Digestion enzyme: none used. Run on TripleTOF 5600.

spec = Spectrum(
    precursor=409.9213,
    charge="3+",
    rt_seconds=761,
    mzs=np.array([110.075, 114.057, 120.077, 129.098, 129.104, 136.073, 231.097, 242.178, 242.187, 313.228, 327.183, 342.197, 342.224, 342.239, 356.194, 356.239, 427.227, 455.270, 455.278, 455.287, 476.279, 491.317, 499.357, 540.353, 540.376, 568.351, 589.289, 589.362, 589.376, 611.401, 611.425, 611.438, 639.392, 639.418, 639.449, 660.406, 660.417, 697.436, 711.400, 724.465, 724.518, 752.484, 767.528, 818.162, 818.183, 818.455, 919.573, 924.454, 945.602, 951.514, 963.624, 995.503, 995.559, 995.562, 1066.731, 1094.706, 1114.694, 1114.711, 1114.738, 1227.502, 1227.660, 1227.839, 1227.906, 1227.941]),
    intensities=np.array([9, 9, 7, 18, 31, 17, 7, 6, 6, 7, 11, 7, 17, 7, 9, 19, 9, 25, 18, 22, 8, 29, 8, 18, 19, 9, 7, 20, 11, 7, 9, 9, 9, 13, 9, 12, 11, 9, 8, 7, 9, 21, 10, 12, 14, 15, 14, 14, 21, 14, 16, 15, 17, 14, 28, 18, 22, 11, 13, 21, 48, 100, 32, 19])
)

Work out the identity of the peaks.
[(476.279, "y4"), (589.362, "y5 +L"), (660.406, "y6 +A"), (1114.694, "y10"), (114.057, "b1 +[+42.0106]-A"), (327.183, "b3 +GR"), (455.270, "b4 +K"), (568.351, "b5 +L"), (639.392, "b6 +A"), (752.484, "b7 +L"), (491.317, "b9++ +KT"), (1094.706, "b10 +I"), (963.624, "b9-H2O"), (611.401, "a6"), (1066.731, "a10"), (313.228, "internal-KLA"), (342.224, "internal-GRK")]

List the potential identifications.
[+42.0106]-AGRKLALKTID (0.99)

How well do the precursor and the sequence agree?
The expected m/z is 409.9188, making the error +6.0 ppm.

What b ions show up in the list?
b1, b3, b4, b5, b6, b7, b9 and b10.